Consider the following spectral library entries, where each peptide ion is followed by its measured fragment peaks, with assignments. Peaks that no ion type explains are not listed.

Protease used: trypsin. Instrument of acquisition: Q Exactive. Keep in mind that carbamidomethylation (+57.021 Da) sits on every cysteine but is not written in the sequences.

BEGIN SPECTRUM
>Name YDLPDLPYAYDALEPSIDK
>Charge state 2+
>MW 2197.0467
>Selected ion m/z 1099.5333
       MZ  height %       ion
-----------------------------
  262.140        19        y2
  279.098        45        b2
  326.171        99  int. DLP
  332.161        10  int. PYA
  392.182        33        b3
  413.203        15 int. PSID
  489.236        11        b4
  559.309       100        y5
  604.260        30        b5
  657.324        10 int. PDLPYA
  670.341        14    y6-H2O
  872.472        14        y8
 1150.561        15       y10
 1221.599        30       y11
 1481.717        90       y13
 1482.723        95   y13 13C
END SPECTRUM
Certainty: firm, 99%

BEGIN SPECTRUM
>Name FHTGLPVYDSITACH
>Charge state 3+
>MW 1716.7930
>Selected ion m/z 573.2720
       MZ  height %       ion
-----------------------------
  120.081         9     imm F
  133.043        11 imm C(cam)
  136.076       100     imm Y
  156.077        62        y1
  169.134        10 int. PV-CO
  171.113         5   int. GL
  173.128        13 int. SI-CO
  197.128         8   int. PV
  201.123        15   int. SI
  203.066         2   int. DS
  215.140         2   int. IT
  239.114         2   int. HT
  251.103         5 int. YD-CO
  257.140         2        a2
  279.098        12   int. YD
  285.135        16        b2
  298.097        11    y2-H2O
  316.107        35        y2
  348.119         4 int. YDS-H2O
  366.130         5  int. YDS
  386.183         2        b3
  387.144        11        y3
  409.220         2 int. HTGL
  443.203         5        b4
  470.182         2    y4-H2O
  475.219         5 int. PVYD
  488.192        33        y4
  528.293         9        a5
  538.278        11    b5-H2O
  556.288        40        b5
  601.276         7        y5
  653.341         5        b6
  688.309         9        y6
  724.415         6        a7
  734.399         6    b7-H2O
  752.409        15        b7
  785.324         2    y7-H2O
  803.336         6        y7
  966.399         4        y8
 1099.521         1   b10-H2O
END SPECTRUM
Certainty: firm, 99%